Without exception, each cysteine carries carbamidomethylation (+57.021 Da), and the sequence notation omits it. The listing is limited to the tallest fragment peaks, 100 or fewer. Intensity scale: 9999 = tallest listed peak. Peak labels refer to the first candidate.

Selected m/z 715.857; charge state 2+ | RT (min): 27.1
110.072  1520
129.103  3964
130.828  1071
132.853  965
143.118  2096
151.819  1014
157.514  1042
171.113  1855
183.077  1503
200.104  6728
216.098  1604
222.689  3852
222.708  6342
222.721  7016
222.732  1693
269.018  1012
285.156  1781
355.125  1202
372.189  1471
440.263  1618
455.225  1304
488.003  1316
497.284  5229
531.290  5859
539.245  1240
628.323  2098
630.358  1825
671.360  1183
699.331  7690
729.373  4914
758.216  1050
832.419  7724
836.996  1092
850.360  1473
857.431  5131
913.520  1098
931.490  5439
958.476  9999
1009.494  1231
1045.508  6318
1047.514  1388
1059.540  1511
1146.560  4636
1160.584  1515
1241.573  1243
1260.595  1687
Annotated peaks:
ion	m/z
a2	143.118
b2	171.113
b3	285.156
y4	440.263
b5-H2O	455.225
y5	497.284
y6	628.323
y7	729.373
y8	857.431
y9	958.476
y10	1045.508
y11	1146.560
y12	1260.595
Best candidate: VANTSTQTMGPRPA 0.99
Calculated mass: 1429.6984 Da
Share of listed intensity explained: 36%
Cleavages seen: 9 of 13
Source protein: Polyadenylate-binding protein 1 (PABPC1, P11940)
Species: Homo sapiens
Precursor neutral mass: 1429.699 Da

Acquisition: In terms of species, the sample is from Homo sapiens. Fragmented using HCD.